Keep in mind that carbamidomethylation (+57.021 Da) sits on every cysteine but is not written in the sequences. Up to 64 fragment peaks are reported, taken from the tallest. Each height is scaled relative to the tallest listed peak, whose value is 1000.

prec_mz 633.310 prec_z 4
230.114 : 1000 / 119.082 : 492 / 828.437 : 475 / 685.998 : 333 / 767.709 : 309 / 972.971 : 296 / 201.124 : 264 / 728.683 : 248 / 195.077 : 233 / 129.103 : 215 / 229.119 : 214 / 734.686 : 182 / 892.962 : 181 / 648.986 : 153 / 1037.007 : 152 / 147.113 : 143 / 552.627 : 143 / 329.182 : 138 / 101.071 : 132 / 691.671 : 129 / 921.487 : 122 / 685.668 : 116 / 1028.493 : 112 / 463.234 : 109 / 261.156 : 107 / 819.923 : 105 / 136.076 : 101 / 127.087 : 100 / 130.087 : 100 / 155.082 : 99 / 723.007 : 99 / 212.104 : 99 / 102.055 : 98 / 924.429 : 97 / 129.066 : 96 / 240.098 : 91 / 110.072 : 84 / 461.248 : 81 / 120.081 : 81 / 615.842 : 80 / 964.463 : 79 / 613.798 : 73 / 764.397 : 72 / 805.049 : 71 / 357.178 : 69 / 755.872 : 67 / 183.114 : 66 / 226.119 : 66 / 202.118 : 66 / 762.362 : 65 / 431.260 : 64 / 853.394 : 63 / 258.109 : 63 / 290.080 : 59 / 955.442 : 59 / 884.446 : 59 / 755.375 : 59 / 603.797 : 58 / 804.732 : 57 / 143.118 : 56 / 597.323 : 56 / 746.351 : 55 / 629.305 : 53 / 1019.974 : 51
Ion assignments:
- 147.11: y1
- 261.16: y2
- 463.23: y4
- 615.84: y11(2+)
- 828.44: y15(2+)
- 552.63: y15(3+)
- 892.96: y16(2+)
- 972.97: y17(2+)
- 648.99: y17(3+)
- 1037.01: y18(2+)
- 691.67: y18(3+)
- 734.69: y19(3+)
- 767.71: y20(3+)
- 230.11: b2
- 329.18: b3
- 129.10: y1-18
- 130.09: y1-17
- 819.92: y15-17(2+)
- 884.45: y16-17(2+)
- 964.46: y17-17(2+)
- 1028.49: y18-17(2+)
- 212.10: b2-18
- 202.12: a2
- 201.12: internal-VE-28
- 229.12: internal-VE
- 240.10: internal-EQ-18
- 258.11: internal-EQ
- 290.08: internal-CE
- 357.18: internal-QVE
- 101.07: imm Q
- 102.06: imm E
Interpretation: TQVEQCEPVNDAVRRAVDAMNK
ID confidence: 0.90
Share of listed intensity explained: 61%
Bond coverage: 10 of 21
From protein: Glycogen [starch] synthase, liver (GYS2, P54840)
Location: 76-97
Organism: Homo sapiens
Observed mass: 2529.211 Da

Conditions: The sample was taken from Homo sapiens. Conditions of this sample: method: Q Exactive, LC-MS/MS. Protein digestion was performed with trypsin. Fragmentation was done with HCD.